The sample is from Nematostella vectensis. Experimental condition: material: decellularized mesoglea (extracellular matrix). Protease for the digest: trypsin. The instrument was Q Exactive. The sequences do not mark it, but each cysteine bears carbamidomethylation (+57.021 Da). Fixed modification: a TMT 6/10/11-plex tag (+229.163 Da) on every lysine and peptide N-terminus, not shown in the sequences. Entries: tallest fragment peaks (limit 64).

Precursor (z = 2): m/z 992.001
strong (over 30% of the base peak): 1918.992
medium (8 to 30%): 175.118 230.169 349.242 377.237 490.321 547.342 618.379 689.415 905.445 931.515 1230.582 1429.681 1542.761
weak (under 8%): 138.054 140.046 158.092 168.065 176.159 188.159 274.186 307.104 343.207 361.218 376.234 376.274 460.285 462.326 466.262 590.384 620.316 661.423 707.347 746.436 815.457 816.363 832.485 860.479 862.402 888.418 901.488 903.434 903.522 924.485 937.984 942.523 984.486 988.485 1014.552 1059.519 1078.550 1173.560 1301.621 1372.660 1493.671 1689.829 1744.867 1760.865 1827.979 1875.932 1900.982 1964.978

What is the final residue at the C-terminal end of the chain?
Arginine, R.

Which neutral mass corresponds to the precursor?
That works out to 1981.987 Da: (m/z − 1.00728) × 2.

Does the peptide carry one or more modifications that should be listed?
Yes, report oxidation on M9.

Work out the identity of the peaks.
175.12 y1
274.19 y2
361.22 y3
460.29 y4
620.32 y5
707.35 y6
905.45 y8
1493.67 y15
377.24 b1
490.32 b2
547.34 b3
618.38 b4
689.42 b5
746.44 b6
860.48 b7
931.52 b8
1078.55 b9
158.09 y1-NH3
343.21 y3-H2O
888.42 y8-NH3
988.49 y9-CH4SO
1059.52 y10-CH4SO
1173.56 y11-CH4SO
1230.58 y12-CH4SO
1301.62 y13-CH4SO
1372.66 y14-CH4SO
1429.68 y15-CH4SO
1542.76 y16-CH4SO
1014.55 b9-CH4SO
349.24 a1
462.33 a2
590.38 a4
661.42 a5
832.49 a7
903.52 a8
230.17 cleaved tag

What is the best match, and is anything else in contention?
FLGAAGNAM(ox)PTSCVSVR, probability 0.99

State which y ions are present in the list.
y1, y2, y3, y4, y5, y6, y8 and y15.

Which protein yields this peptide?
UMOD/GP2/OIT3-like D8C domain-containing protein (NEMVEDRAFT_v1g239786, A7RPI5), residues 474 to 490.

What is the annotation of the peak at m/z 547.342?
That peak, m/z 547.342, is b3: the first 3 residues (FLG), charge 1+.